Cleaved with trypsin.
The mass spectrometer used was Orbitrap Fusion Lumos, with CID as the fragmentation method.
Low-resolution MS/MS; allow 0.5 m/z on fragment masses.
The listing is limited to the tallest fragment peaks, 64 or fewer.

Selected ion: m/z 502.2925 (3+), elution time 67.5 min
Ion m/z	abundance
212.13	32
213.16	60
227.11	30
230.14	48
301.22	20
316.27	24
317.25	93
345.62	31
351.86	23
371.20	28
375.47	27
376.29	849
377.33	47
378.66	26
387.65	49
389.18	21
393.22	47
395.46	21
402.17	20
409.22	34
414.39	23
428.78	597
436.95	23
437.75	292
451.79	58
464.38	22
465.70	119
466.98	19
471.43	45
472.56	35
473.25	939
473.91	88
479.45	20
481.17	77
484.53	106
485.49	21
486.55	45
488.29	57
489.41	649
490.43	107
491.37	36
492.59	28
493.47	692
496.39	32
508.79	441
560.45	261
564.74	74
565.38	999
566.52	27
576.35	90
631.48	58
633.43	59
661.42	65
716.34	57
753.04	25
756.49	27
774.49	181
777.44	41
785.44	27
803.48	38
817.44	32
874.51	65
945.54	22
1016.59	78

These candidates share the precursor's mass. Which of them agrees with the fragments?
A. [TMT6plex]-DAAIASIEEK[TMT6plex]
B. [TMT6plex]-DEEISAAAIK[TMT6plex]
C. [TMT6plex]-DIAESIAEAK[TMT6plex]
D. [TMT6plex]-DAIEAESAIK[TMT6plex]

Result: B, [TMT6plex]-DEEISAAAIK[TMT6plex].

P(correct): 99%
Fragment matches:
m/z 376.29: y1+ +K[TMT6plex]
m/z 489.41: y2+ +I
m/z 560.45: y3+ +A
m/z 631.48: y4+ +A
m/z 351.86: y5++ +A
m/z 395.46: y6++ +S
m/z 451.79: y7++ +I
m/z 716.34: b4+
m/z 803.48: b5+ +S
m/z 874.51: b6+ +A
m/z 437.75: b6++
m/z 945.54: b7+ +A
m/z 473.25: b7++
m/z 1016.59: b8+ +A
m/z 508.79: b8++
m/z 565.38: b9++ +I
m/z 471.43: y2-H2O+
m/z 785.44: b5-H2O+
m/z 428.78: b6-H2O++
m/z 317.25: a1+
m/z 377.33: y1+ iso1
m/z 490.43: y2+ iso1